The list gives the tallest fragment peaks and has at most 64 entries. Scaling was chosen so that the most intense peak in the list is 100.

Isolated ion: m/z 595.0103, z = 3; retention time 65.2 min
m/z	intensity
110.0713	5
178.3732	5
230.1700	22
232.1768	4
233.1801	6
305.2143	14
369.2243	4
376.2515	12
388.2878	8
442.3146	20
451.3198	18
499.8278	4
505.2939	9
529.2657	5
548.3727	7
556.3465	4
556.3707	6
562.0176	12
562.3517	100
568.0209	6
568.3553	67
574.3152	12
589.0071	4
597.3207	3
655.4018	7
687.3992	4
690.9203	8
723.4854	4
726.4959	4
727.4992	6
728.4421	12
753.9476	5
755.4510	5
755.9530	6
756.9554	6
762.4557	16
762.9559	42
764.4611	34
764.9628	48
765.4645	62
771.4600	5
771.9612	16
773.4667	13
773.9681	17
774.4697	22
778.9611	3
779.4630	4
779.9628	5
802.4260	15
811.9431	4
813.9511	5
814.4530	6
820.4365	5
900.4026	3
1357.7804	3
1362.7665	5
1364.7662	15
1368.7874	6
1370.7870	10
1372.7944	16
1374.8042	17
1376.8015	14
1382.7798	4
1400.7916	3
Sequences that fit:
1. (+304.21)-AES(+79.97)IDK(+304.21)K(+304.21), 0.99
Mods: a TMTpro tag on the N-terminus, phosphorylation on S3, a TMTpro tag on K6 and a TMTpro tag on K7
Error: -1.1 ppm
Source protein: Charged multivesicular body protein 5 (Chmp5, Q9D7S9)
Species: Mus musculus
Assignments: 305.2143 is intact tag, 376.2515 is b1, 442.3146 is y2(2+), 451.3198 is y1, 499.8278 is y3(2+), 505.2939 is b2, 556.3707 is y4(2+), 562.3517 is precursor-H3PO4(3+), 574.3152 is b3-H3PO4, 589.0071 is precursor-H2O(3+), 655.4018 is y6-H3PO4(2+), 687.3992 is b4-H3PO4, 802.4260 is b5-H3PO4, 900.4026 is b5

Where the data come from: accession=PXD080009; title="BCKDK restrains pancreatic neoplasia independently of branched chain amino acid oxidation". The sample analysed here came from Mus musculus. Sample details: material: pancreas tissue; extract: phosphopeptide enrichment (Fe-NTA). Peptides were generated by digestion with trypsin. Data were collected with HCD fragmentation on Orbitrap Fusion Lumos.